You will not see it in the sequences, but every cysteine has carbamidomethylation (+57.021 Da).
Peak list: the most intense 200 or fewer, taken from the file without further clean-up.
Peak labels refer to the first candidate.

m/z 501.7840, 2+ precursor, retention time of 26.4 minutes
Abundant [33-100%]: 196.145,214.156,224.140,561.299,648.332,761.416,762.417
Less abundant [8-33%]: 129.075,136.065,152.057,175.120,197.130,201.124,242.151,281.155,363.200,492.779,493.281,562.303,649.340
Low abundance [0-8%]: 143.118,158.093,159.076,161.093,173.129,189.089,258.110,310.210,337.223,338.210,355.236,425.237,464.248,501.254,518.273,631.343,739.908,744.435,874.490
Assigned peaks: y1 at 175.120 | y3 at 363.200 | y4 at 464.248 | y5 at 561.299 | y5^2+ at 281.155 | y6 at 648.332 | y7 at 761.416 | b2 at 242.151 | b3 at 355.236 | y1-NH3 at 158.093 | b2-H2O at 224.140 | b3-H2O at 337.223 | b3-NH3 at 338.210 | b4-NH3 at 425.237 | a2 at 214.156 | precursor-H2O^2+ at 492.779 | internal TS-CO at 161.093 | internal IS-CO at 173.129 | internal TS at 189.089 | internal IS at 201.124 | precursor-H2O^2+ isotope at 493.281 | y5 isotope at 562.303 | y6 isotope at 649.340 | y7 isotope at 762.417
Candidates, best first: {"QLISPTSTR": 0.99}
PTMs: none
Precursor mass error: +2.9 ppm
Bonds covered: 6 of 8
Source protein: histidine kinase (bvrS, Q57AG8)
Position in protein: 145-153
Order taken from the database: Q1-L2, S7-T8

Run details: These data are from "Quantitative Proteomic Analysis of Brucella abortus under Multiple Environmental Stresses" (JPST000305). The analysed material came from Brucella abortus. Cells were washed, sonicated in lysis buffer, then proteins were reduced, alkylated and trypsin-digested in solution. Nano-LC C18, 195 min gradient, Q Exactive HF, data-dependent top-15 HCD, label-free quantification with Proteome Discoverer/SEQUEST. Sample conditions: strain: 104-M; material: cells. Protease for the digest: trypsin.